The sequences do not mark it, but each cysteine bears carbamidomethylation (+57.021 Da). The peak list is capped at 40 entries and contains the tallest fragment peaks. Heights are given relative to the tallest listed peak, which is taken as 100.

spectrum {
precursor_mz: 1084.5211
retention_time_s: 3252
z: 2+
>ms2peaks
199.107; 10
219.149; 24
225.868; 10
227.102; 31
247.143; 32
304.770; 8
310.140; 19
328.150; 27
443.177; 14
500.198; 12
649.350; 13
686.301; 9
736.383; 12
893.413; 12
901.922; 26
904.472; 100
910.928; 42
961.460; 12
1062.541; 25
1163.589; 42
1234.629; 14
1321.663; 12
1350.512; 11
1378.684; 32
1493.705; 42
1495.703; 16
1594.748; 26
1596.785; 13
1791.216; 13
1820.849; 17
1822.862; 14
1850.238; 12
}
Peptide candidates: {"VFTPETN(deam)GSATGTPASSSSQLK": "99%"}
Mods: deamidation on N7; Theoretical neutral mass: 2167.0281 Da; Mass error: -0.2 ppm; Bonds covered: 12 of 21; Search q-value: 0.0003; Organism: Sparus aurata
Peak identities:
int. TP	199.107
a2	219.149
int. PE	227.102
b2	247.143
int. TPE-H2O	310.140
int. TPE	328.150
int. PETN(deam)	443.177
int. PETN(deam)G	500.198
y6	649.350
y7	736.383
y19-H2O^2	901.922
y9	904.472
y19^2	910.928
y20^2	961.460
y11	1062.541
y12	1163.589
y13	1234.629
y14	1321.663
y15	1378.684
y16	1493.705
y17	1594.748
y19	1820.849

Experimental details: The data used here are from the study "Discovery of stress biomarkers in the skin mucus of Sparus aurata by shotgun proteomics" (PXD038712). The sample was sourced from Sparus aurata. The sample: material: skin mucus; treatment: hypoxia. Digestion: trypsin. Instrument used: Q Exactive.